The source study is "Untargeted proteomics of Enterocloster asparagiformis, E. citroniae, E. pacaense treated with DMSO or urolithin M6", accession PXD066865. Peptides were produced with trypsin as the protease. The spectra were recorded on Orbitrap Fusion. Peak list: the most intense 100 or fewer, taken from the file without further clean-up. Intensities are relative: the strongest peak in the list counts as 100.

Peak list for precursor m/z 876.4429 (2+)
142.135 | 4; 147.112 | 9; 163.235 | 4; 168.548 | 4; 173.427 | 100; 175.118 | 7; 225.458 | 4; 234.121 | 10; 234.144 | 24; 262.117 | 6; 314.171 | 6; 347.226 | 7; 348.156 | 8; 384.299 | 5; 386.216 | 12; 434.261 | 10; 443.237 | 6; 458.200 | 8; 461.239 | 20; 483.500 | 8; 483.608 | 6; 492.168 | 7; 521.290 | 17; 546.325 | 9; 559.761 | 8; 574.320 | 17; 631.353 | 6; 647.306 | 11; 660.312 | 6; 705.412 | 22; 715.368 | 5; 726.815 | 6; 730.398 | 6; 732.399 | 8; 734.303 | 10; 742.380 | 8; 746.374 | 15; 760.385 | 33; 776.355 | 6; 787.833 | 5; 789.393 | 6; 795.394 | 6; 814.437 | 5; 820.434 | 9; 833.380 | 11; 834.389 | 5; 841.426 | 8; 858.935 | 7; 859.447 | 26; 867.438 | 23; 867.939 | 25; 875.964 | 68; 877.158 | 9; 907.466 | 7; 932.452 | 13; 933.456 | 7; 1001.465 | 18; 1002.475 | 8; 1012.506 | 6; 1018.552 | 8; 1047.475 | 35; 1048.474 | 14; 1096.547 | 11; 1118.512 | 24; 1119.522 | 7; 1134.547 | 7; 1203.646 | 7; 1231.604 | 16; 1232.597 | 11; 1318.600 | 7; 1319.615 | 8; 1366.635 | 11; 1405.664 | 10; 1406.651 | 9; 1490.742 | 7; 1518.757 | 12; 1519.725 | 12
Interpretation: GRDEFEVVDALSSLSK 99%
Modifications: none; Elemental formula: C75H122N20O28; Calculated monoisotopic mass: 1750.8737 Da; Precursor mass error: -1.4 ppm; Explained intensity: 38%; Cleavages seen: 12 of 15; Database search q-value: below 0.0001; Stretches of unproven order: G1-E4
Matched peaks:
- 147.112: y1+
- 234.144: y2+
- 314.171: int(VVD)
- 347.226: y3+
- 434.261: y4+
- 458.200: b4+
- 521.290: y5+
- 559.761: b10++
- 574.320: y11++
- 705.412: y7+
- 734.303: b6+
- 820.434: y8+
- 833.380: b7+
- 834.389: b7+ isotope
- 867.438: precursor-H2O++
- 867.939: precursor-H2O++ isotope
- 932.452: b8+
- 933.456: b8+ isotope
- 1047.475: b9+
- 1048.474: b9+ isotope
- 1118.512: b10+
- 1119.522: b10+ isotope
- 1231.604: b11+
- 1232.597: b11+ isotope
- 1405.664: b13+
- 1490.742: a14+
- 1518.757: b14+